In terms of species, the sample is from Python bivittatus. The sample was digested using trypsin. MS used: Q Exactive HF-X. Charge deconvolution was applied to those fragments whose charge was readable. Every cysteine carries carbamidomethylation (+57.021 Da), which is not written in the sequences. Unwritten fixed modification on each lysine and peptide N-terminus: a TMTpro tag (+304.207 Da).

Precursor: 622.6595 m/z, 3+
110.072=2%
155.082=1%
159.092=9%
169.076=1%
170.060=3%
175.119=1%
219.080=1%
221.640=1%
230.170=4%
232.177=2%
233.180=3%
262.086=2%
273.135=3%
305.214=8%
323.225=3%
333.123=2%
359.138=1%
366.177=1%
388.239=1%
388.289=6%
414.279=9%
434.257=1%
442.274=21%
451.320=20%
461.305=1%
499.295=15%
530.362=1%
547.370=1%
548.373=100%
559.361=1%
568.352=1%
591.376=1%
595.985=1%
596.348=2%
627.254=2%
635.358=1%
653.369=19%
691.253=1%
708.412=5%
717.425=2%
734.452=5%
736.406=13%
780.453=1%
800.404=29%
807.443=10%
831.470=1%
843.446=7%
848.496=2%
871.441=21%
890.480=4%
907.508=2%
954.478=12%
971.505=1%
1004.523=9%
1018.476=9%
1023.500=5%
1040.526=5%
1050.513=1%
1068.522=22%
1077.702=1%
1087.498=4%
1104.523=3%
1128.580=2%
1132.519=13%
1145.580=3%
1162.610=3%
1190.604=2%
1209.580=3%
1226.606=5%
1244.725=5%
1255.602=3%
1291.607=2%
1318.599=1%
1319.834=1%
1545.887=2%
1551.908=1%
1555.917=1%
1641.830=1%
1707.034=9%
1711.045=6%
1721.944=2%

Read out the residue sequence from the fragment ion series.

The neutral mass calculated from the precursor m/z 622.6595 and charge 3+ is 1864.957 Da.

y ladder from the C-terminus, baseline water + proton = 19.018:
y1 451.320: +432.302 = K(+304.21)
y2 548.373: +97.053 = P
y3 734.452: +186.079 = W
y4 848.496: +114.044 = N
Subtracting the last y ion from MH+: 1017.47 = a gap (residues unknown)

Stepping through the b ions from the N-terminus, beginning from a proton (1.007):
b1 442.274: +441.267 = H with the terminal +304.21
b2 499.295: +57.021 = G
b3 596.348: +97.053 = P
b4 653.369: +57.021 = G
b5 800.404: +147.035 = M(+15.99)
b6 871.441: +71.037 = A
b7 1018.476: +147.035 = M(+15.99)
b8 1132.519: +114.043 = N
b9 1318.599: +186.080 = W
Beyond the last b ion, up to the whole peptide (MH+, less water): 529.35 = a gap that may be K(+304.21) + P (this step gives no order)

The peptide matched here is HGPGM(+15.99)AM(+15.99)NWPK; its mass is calculated as 1864.957 Da.

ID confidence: very strong, 99%
Interpreted peaks:
mz,ion
451.320,y1
548.373,y2
734.452,y3
848.496,y4
442.274,b1
221.640,b1^2+
499.295,b2
596.348,b3
653.369,b4
800.404,b5
871.441,b6
1018.476,b7
1132.519,b8
1318.599,b9
530.362,y2-18
717.425,y3-17
831.470,y4-17
635.358,b4-18
736.406,b5-64
807.443,b6-64
954.478,b7-64
1068.522,b8-64
414.279,a1
568.352,a3
843.446,a6
1104.523,a8
155.082,GP internal
219.080,M(+15.99)A internal
262.086,M(+15.99)N internal
333.123,AM(+15.99)N internal
359.138,GPGM(+15.99) internal
110.072,imm. H
159.092,imm. W
305.214,cleaved tag